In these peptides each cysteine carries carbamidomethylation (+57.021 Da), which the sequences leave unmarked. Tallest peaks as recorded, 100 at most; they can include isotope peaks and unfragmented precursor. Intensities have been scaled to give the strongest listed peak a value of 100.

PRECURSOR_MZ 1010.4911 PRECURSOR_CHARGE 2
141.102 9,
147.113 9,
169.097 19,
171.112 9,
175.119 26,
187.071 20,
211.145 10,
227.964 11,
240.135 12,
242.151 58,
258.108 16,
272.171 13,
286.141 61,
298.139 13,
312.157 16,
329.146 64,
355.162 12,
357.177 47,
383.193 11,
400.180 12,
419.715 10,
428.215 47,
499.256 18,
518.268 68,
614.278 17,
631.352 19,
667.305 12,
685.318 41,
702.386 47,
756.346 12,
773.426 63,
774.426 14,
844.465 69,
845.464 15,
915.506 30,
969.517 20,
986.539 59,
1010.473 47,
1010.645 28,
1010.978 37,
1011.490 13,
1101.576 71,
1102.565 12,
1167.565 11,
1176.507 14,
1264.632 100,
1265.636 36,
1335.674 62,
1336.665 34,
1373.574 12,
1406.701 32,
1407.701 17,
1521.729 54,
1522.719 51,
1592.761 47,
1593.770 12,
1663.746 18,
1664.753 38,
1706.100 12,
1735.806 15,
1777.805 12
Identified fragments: y1 at 175.12 | y4 at 518.27 | y5 at 631.35 | y6 at 702.39 | y7 at 773.43 | y8 at 844.47 | y9 at 915.51 | y10 at 986.54 | y11 at 1101.58 | y12 at 1264.63 | y13 at 1335.67 | y14 at 1406.70 | y15 at 1521.73 | y16 at 1592.76 | b2 at 187.07 | b3 at 286.14 | b4 at 357.18 | b5 at 428.22 | b6 at 499.26 | b7 at 614.28 | b8 at 685.32 | b9 at 756.35 | b13 at 1176.51 | y10-NH3 at 969.52 | b8-H2O at 667.31 | AV internal at 171.11 | AVA internal at 242.15 | AAD internal at 258.11 | AAAD internal at 329.15 | y7 13C at 774.43 | y8 13C at 845.46 | y12 13C at 1265.64 | y14 13C at 1407.70 | y16 13C at 1593.77
Putative IDs:
* DAVAAADAAYDAAAAALSQQR, probability 99%
Chemical formula: C84H134N26O32 | Bond coverage: 17 of 20 | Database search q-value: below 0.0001 | Source protein: DNA repair protein RecN (Pden_4484, A1BAK4) | Residues: 344-364 | Organism: Paracoccus denitrificans | Order not fixed by the main ion series: D1-A2, S18-Q20

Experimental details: Organism: Paracoccus denitrificans PD1222. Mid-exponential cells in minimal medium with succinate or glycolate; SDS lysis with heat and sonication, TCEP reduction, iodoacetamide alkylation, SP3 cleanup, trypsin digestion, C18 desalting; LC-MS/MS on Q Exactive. Recorded for this sample: strain: PD1222; material: cells; time: mid-exponential phase; extract: SDS lysate, tryptic peptides (SP3). Proteolysis was carried out with trypsin. These spectra were measured on Q Exactive.